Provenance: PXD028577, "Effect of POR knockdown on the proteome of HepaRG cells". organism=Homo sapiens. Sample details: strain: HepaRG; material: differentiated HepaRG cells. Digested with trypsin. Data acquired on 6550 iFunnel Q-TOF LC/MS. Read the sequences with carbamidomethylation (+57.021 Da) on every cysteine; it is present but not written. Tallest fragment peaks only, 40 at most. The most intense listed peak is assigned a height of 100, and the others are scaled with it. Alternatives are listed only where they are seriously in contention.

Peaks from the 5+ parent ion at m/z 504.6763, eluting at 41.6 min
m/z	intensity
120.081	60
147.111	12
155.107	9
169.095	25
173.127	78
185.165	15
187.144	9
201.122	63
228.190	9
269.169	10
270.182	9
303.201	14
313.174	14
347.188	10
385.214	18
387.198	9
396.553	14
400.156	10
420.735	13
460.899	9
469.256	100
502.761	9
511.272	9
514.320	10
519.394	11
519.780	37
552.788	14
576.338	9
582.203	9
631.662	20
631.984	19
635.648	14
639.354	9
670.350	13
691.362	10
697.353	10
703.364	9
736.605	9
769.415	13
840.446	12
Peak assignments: 147.11 (y1), 670.35 (y6), 769.42 (y7), 385.21 (y7++), 840.45 (y8), 420.74 (y8++), 469.26 (y9++), 313.17 (y9+++), 519.78 (y10++), 631.66 (y18+++), 201.12 (b2), 514.32 (b5), 511.27 (y10-NH3++), 173.13 (a2), 169.10 (PA internal), 120.08 (imm F)
Potential peptides:
1. SLLVTLASHLPSDFTPAVHASLDK	very likely, 90%
Calculated monoisotopic mass: 2518.3431 Da; Mass error: +0.8 ppm; Protein: Hemoglobin subunit alpha (HBA, P01966); Position in protein: 105-128; Species: Bos taurus; Observed mass: 2518.345 Da; Peptide ends: one end was not made by the enzyme